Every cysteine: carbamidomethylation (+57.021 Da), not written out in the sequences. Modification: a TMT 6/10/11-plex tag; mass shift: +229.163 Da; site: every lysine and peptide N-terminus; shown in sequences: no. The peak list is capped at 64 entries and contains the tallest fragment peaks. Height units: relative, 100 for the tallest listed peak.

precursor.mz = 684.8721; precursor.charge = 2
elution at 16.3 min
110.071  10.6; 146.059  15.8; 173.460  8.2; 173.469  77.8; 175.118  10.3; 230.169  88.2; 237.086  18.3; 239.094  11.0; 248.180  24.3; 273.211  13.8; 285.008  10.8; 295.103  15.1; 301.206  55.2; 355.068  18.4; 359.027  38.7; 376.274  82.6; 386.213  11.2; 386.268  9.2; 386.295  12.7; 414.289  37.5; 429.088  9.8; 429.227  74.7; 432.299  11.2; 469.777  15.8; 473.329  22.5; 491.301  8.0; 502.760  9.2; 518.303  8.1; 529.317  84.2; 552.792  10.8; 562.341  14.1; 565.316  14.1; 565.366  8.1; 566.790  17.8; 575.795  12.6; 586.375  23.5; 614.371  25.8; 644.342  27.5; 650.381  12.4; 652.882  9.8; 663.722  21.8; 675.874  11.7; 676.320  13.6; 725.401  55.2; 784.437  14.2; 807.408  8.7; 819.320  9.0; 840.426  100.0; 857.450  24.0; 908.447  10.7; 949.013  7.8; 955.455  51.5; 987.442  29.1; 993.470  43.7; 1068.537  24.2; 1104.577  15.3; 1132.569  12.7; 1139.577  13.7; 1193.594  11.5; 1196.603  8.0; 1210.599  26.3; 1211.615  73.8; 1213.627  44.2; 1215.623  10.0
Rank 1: ALN(deam)DYADK (confidence 99%)
Mods: deamidation on N3; Elemental formula: C55[13C]8H99N11[15N]2O20; Intensity explained: 43%; Backbone bonds with an ion: 7 of 7; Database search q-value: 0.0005; Protein match: Iron-sulfur cluster biogenesis chaperone, mitochondrial (CTHT_0033740, G0S5V3); Position in protein: 583-590; Species: Chaetomium thermophilum
Ion assignments: 376.274 y(1); 491.301 y(2); 562.341 y(3); 725.401 y(4); 840.426 y(5); 955.455 y(6); 1068.537 y(7); 301.206 b(1); 414.289 b(2); 529.317 b(3); 644.342 b(4); 807.408 b(5); 993.470 b(7); 273.211 a(1); 386.295 a(2); 230.169 tag ion

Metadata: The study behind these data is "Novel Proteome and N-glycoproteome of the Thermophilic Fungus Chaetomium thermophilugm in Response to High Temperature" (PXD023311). Sample species: Thermochaetoides thermophila. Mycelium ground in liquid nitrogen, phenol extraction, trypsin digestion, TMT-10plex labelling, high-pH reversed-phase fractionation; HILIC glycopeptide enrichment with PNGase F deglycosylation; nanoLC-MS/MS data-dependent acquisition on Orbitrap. Experimental condition: strain: CGMCC 3.17990; material: mycelium; medium: CCM medium; time: 3 days growth; temperature: 30, 50 and 55 °C mixed in one TMT set; fraction: 4. Protein cleavage by trypsin. Fragment spectra were generated by HCD and measured on Q Exactive Plus.